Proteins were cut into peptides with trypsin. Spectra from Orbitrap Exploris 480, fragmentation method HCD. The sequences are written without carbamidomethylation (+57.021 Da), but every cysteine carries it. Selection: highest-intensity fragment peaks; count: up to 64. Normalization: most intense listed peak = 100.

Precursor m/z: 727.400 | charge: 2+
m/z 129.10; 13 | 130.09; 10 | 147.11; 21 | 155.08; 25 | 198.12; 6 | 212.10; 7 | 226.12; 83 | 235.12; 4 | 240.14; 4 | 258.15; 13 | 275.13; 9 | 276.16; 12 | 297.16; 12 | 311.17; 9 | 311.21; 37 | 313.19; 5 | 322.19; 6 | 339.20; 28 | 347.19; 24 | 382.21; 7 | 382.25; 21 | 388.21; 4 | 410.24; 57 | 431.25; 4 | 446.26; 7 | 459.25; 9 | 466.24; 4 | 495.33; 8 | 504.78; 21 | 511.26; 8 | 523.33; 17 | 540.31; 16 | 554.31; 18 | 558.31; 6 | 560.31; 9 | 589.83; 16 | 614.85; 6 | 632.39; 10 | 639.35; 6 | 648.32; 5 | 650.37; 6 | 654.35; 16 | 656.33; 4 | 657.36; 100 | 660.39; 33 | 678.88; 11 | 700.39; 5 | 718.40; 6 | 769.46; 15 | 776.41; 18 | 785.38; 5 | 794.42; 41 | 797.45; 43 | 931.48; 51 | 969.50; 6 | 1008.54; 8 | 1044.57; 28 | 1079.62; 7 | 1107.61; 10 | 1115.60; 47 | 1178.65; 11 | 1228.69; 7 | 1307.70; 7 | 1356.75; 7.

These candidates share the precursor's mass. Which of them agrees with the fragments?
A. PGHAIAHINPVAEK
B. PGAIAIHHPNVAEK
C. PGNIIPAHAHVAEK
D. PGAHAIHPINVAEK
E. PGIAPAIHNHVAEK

Option: B; peptide: PGAIAIHHPNVAEK. Match counts for b and y ions: 18 for A, 32 for B, 17 for C, 20 for D and 19 for E.

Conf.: almost certain, 99%
Ion assignments: 129.10 y1-H2O | 130.09 y1-NH3 | 147.11 y1 | 155.08 b2 | 198.12 a3 | 212.10 internal PN | 226.12 b3 | 235.12 internal HP | 258.15 y2-H2O | 275.13 internal HH | 276.16 y2 | 311.17 internal PNV | 311.21 a4 | 313.19 internal GAIA | 322.19 internal AIH | 339.20 b4 | 347.19 y3 | 382.21 internal PNVA | 382.25 a5 | 388.21 internal IHH | 410.24 b5 | 446.26 y4 | 459.25 internal AIHH | 466.24 y8 2+ | 495.33 a6 | 504.78 b10 2+ | 511.26 internal PNVAE | 523.33 b6 | 554.31 b11 2+ | 558.31 y10 2+ | 560.31 y5 | 589.83 b12 2+ | 614.85 y11 2+ | 632.39 a7 | 639.35 y6-H2O | 650.37 y12 2+ | 654.35 b13 2+ | 657.36 y6 | 660.39 b7 | 678.88 y13 2+ | 718.40 precursor-H2O 2+ | 769.46 a8 | 776.41 y7-H2O | 794.42 y7 | 797.45 b8 | 931.48 y8 | 1008.54 b10 | 1044.57 y9 | 1079.62 a11 | 1107.61 b11 | 1115.60 y10 | 1178.65 b12 | 1228.69 y11 | 1307.70 b13 | 1356.75 y13